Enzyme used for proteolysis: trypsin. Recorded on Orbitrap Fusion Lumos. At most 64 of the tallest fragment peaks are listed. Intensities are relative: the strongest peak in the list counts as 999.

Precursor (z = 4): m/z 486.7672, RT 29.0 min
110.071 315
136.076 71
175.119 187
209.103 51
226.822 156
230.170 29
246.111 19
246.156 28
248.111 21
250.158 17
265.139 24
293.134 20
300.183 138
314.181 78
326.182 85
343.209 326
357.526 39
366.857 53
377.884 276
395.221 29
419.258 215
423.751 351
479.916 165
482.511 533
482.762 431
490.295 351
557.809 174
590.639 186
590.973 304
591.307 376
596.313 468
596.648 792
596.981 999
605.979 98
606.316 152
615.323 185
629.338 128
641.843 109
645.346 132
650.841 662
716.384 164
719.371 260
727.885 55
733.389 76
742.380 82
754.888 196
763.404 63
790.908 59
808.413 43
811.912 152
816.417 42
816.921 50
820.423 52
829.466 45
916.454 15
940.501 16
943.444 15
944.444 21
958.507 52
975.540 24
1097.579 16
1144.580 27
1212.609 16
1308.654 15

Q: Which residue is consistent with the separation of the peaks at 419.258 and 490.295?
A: The spacing of 71.037 matches alanine (A), whose residue mass is 71.037.

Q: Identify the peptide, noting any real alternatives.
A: [+304.2071]-NAHADREIAYRPAR - firm

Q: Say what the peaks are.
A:
m/z 650.841: y11-NH3 2+
m/z 482.511: precursor-NH3 4+
m/z 482.762: precursor-NH3 4+ isotope
m/z 423.751: y7 2+
m/z 490.295: b2
m/z 343.209: y3
m/z 110.071: H immonium
m/z 377.884: y9 3+
m/z 719.371: y12-NH3 2+
m/z 419.258: b1
m/z 754.888: y13-NH3 2+
m/z 175.119: y1
m/z 615.323: y10-NH3 2+
m/z 557.809: y9-NH3 2+
m/z 716.384: y6-NH3
m/z 645.346: y5-NH3
m/z 641.843: b9 2+
m/z 326.182: y3-NH3
m/z 314.181: b3 2+
m/z 136.076: Y immonium
m/z 763.404: y13 2+
m/z 727.885: y12 2+
m/z 366.857: b7 3+
m/z 958.507: y8-NH3
m/z 209.103: int. AH
m/z 829.466: y7-NH3
m/z 246.156: y2
m/z 975.540: y8
m/z 250.158: y4 2+

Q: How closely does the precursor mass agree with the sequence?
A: Error in ppm: -0.7 (calculated m/z 486.7675).